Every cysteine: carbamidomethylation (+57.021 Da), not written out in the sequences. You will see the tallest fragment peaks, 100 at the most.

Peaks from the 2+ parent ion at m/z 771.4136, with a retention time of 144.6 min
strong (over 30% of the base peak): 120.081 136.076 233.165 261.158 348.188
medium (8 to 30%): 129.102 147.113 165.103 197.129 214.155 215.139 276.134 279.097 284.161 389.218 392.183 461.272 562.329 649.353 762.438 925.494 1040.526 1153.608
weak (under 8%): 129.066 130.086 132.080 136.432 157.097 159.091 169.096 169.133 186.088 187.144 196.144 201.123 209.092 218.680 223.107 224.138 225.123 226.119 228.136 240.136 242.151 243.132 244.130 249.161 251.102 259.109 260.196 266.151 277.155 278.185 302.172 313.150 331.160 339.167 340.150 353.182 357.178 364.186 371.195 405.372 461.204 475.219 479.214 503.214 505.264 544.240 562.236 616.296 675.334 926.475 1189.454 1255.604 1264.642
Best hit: LFQIDYLSTLSNK
Reliability: firm
Close rivals: none found
Modifications: none
Elemental formula: C71H112N16O22
Cleavages seen: 9 of 12
Residues whose order the peaks leave open: L1-F2, S8-T9, S11-N12
Fragment matches:
- 120.081: immonium F
- 233.165: a2
- 136.076: immonium Y
- 261.158: b2
- 348.188: y3
- 649.353: y6
- 276.134: internal-FQ
- 129.102: y1-H2O
- 1040.526: y9
- 389.218: b3
- 392.183: internal-IDY
- 461.272: y4
- 197.129: internal-TL-H2O
- 279.097: internal-DY
- 215.139: internal-TL
- 214.155: internal-QI-CO
- 762.438: y7
- 147.113: y1
- 284.161: internal-LST-H2O
- 925.494: y8
- 1153.608: y10
- 251.102: internal-DY-CO
- 130.086: y1-NH3
- 302.172: internal-LST
- 505.264: internal-IDYL
- 242.151: internal-QI
- 244.130: y2-NH3
- 277.155: internal-YL
- 249.161: internal-YL-CO
- 331.160: y3-NH3
- 357.178: internal-QID
- 187.144: internal-TL-CO
- 364.186: internal-YLS
- 201.123: internal-LS
- 479.214: internal-DYLS
- 1264.642: b11-NH3

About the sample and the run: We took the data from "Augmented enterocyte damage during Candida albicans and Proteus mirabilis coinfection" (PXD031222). Organisms in this study: Candida albicans and Proteus mirabilis HI4320. Conditions of this sample: strain: HI4320; medium: KBM cell culture medium; treatment: none (unconditioned medium); time: 5 h. Protein cleavage by trypsin. The instrument in this experiment was Q Exactive HF.